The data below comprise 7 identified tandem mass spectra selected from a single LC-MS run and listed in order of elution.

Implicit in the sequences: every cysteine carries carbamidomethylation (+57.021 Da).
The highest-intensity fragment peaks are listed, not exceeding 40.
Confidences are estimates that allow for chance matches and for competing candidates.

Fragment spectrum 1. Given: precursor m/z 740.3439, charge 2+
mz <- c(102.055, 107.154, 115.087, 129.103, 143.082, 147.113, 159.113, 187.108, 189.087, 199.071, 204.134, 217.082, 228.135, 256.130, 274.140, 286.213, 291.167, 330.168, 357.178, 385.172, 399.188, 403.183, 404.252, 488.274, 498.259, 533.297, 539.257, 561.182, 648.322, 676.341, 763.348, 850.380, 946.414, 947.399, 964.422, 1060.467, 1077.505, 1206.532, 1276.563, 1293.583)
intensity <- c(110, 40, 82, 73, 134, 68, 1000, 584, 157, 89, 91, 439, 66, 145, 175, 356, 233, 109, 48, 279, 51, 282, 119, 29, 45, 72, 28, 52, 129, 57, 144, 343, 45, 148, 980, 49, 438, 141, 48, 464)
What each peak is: 147.113 y_1 | 204.134 y_2 | 291.167 y_3 | 404.252 y_4 | 533.297 y_5 | 648.322 y_6 | 763.348 y_7 | 850.380 y_8 | 964.422 y_9 | 1077.505 y_10 | 539.257 y_10^2+ | 1293.583 y_12 | 187.108 b_2 | 274.140 b_3 | 403.183 b_4 | 947.399 b_9 | 1276.563 b_12 | 129.103 y_1-H2O | 946.414 y_9-H2O | 256.130 b_3-H2O | 385.172 b_4-H2O | 498.259 b_5-H2O | 159.113 a_2 | 189.087 int SE-CO | 199.071 int SE-H2O | 217.082 int SE | 228.135 int IN | 330.168 int SEI | 357.178 int EIN | 102.055 imm. E
Matches:
* SVSEINSDDELSGK	confident, 99%
Precursor mass error: -0.3 ppm
Matched intensity: 88%
Residues whose order the peaks leave open: S1-V2

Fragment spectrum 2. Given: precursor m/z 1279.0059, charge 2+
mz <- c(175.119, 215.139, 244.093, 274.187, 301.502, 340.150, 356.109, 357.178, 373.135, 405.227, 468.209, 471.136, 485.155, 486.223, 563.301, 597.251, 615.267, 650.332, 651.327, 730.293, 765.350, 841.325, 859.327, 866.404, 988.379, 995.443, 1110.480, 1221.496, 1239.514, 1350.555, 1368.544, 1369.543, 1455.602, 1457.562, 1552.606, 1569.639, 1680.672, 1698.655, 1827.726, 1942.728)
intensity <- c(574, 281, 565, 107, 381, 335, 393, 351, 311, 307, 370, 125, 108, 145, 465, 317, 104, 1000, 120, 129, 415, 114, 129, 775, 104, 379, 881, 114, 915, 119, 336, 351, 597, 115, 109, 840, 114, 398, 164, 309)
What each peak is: 175.119 y_1 | 274.187 y_2 | 405.227 y_3 | 563.301 y_5 | 650.332 y_6 | 765.350 y_7 | 866.404 y_8 | 995.443 y_9 | 1110.480 y_10 | 1239.514 y_11 | 1368.544 y_12 | 1455.602 y_13 | 1569.639 y_14 | 1698.655 y_15 | 1827.726 y_16 | 1942.728 y_17 | 486.223 b_4 | 615.267 b_5 | 730.293 b_6 | 859.327 b_7 | 988.379 b_8 | 1221.496 y_11-H2O | 1350.555 y_12-H2O | 1552.606 y_14-NH3 | 1680.672 y_15-H2O | 340.150 b_3-H2O | 468.209 b_4-H2O | 597.251 b_5-H2O | 841.325 b_7-H2O | 215.139 a_2 | 244.093 int DQ | 357.178 int LDQ | 373.135 int DQE | 1369.543 y_12 M+1
Matches:
* ELDQEDEENSEEDETDSGTMVR	confident, 99%
Precursor mass error: +1.7 ppm
Matched intensity: 91%
Protein's organism: Gallus gallus
Residues whose order the peaks leave open: E1-Q4, G18-T19

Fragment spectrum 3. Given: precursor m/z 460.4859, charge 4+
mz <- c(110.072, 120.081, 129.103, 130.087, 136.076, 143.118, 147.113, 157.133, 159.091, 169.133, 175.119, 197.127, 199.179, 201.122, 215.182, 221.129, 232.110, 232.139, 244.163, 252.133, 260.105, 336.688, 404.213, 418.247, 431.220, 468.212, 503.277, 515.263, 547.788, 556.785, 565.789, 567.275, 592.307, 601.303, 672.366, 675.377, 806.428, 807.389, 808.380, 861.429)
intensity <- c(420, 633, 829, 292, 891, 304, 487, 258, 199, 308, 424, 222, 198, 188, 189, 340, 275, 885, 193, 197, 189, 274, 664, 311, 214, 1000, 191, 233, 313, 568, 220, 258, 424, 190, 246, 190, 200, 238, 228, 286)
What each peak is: 147.113 y_1 | 468.212 y_4 | 567.275 y_5 | 260.105 b_2 | 861.429 b_7 | 431.220 b_7^2+ | 515.263 b_9^2+ | 565.789 b_10^2+ | 601.303 b_11^2+ | 129.103 y_1-H2O | 130.087 y_1-NH3 | 404.213 y_4-CH4SO | 503.277 y_5-CH4SO | 556.785 b_10-H2O^2+ | 592.307 b_11-H2O^2+ | 232.110 a_2 | 110.072 imm. H
Matches:
* CVIHIHTPATAAVSSM(+15.99)K	confident, 99%
Precursor mass error: -1.8 ppm
Matched intensity: 48%
Residues whose order the peaks leave open: C1-V2, I3-T7, P8-A9, S14-M16

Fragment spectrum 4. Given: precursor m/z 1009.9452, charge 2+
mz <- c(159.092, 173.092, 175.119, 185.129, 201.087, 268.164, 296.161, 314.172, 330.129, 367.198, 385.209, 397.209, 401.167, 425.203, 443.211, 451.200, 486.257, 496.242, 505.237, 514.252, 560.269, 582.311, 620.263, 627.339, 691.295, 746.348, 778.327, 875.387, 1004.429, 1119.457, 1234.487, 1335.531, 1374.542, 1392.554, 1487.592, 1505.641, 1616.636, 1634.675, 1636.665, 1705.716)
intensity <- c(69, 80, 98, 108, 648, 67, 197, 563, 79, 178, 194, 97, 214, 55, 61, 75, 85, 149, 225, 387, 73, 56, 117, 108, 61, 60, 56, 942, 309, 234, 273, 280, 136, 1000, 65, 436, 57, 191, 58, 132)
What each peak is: 175.119 y_1 | 505.237 y_4 | 620.263 y_5 | 691.295 y_6 | 778.327 y_7 | 875.387 y_8 | 1004.429 y_9 | 1119.457 y_10 | 1234.487 y_11 | 1335.531 y_12 | 1392.554 y_13 | 1505.641 y_14 | 1634.675 y_15 | 1705.716 y_16 | 201.087 b_2 | 314.172 b_3 | 385.209 b_4 | 514.252 b_5 | 627.339 b_6 | 1374.542 y_13-H2O | 296.161 b_3-H2O | 367.198 b_4-H2O | 496.242 b_5-H2O | 173.092 a_2 | 486.257 a_5 | 185.129 int AI
Matches:
* EAIAELGTDDEPSADNSER	confident, 99%
Precursor mass error: +2.3 ppm
Matched intensity: 87%
Protein's organism: Gallus gallus
Residues whose order the peaks leave open: E1-A2, N16-E18

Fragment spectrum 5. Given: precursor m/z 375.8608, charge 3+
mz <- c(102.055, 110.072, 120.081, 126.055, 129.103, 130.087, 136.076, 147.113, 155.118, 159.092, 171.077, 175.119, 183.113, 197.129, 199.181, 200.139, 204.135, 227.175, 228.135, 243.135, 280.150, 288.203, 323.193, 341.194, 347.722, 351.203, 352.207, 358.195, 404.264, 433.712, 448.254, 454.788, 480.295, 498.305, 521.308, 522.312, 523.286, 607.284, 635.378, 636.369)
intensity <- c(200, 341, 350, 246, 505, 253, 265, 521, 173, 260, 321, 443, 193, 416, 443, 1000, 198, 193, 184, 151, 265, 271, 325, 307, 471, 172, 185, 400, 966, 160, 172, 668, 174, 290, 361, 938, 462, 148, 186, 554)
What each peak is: 147.113 y_1 | 204.135 y_2 | 341.194 y_3 | 129.103 y_1-H2O | 130.087 y_1-NH3 | 433.712 y_7-H2O^2+ | 102.055 imm. E | 110.072 imm. H | 159.092 imm. W
Matches:
* QLEDWLHGK	fairly confident, 90%
Precursor mass error: -0.8 ppm
Matched intensity: 19%
Protein's organism: Gallus gallus
Residues whose order the peaks leave open: Q1-L6

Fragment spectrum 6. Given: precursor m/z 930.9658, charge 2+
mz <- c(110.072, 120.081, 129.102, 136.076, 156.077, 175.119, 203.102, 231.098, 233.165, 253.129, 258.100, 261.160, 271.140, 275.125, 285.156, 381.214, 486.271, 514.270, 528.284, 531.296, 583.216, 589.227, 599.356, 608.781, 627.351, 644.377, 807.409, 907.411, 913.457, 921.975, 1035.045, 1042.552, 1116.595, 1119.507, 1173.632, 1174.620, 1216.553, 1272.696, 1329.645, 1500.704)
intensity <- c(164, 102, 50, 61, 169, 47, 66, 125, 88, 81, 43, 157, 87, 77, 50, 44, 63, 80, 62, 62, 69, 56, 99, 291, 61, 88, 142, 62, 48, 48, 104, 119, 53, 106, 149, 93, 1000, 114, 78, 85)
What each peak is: 175.119 y_1 | 907.411 y_7 | 1119.507 y_9 | 1216.553 y_10 | 608.781 y_10^2+ | 1329.645 y_11 | 1500.704 y_13 | 261.160 b_2 | 531.296 b_5 | 644.377 b_6 | 514.270 b_5-NH3 | 627.351 b_6-NH3 | 233.165 a_2 | 203.102 int TE-CO | 231.098 int TE | 271.140 int VGN | 285.156 int GNL | 120.081 imm. F
Matches:
* LFVGNLPPDITEEEMR selected as M+1	fairly confident, 90%
Matched intensity: 58%
Residues whose order the peaks leave open: L1-F2, G4-N5, P8-D9, I10-M15

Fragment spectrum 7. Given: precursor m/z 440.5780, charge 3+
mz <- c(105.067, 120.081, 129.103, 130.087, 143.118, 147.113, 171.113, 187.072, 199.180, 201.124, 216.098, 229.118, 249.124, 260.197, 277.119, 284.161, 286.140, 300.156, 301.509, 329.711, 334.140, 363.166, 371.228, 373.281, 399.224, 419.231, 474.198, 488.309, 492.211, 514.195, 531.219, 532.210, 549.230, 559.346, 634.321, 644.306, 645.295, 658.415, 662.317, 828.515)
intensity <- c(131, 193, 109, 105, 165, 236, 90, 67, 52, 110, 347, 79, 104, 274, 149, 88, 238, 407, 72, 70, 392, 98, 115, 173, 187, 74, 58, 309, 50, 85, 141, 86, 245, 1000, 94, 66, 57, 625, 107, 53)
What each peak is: 147.113 y_1 | 260.197 y_2 | 373.281 y_3 | 488.309 y_4 | 559.346 y_5 | 658.415 y_6 | 329.711 y_6^2+ | 828.515 y_8 | 216.098 b_2 | 363.166 b_3 | 492.211 b_4 | 549.230 b_5 | 662.317 b_6 | 129.103 y_1-H2O | 130.087 y_1-NH3 | 474.198 b_4-H2O | 531.219 b_5-H2O | 532.210 b_5-NH3 | 644.306 b_6-H2O | 645.295 b_6-NH3 | 634.321 a_6 | 143.118 int GI-CO | 171.113 int GI | 187.072 int EG | 201.124 int DL-CO | 229.118 int DL | 249.124 int FE-CO | 277.119 int FE | 286.140 int VAD | 300.156 int EGI | 334.140 int FEG | 399.224 int EGIV | 120.081 imm. F
Matches:
* SQFEGIVADLIK	confident, 99%
Precursor mass error: -0.8 ppm
Matched intensity: 91%
Protein's organism: Gallus gallus
Residues whose order the peaks leave open: S1-Q2

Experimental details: Automated in-StageTip (PreOmics iST) lysis, reduction and alkylation at 95 °C, trypsin/LysC digestion; eukaryotic peptides fractionated into 8 high-pH reversed-phase fractions; nanoLC on uPAC micropillar columns, label-free DDA on Q Exactive HF-X. Conditions of this sample: organism: Gallus gallus; fraction: high-pH fraction 7. The digestion used trypsin. Fragmentation was done with HCD.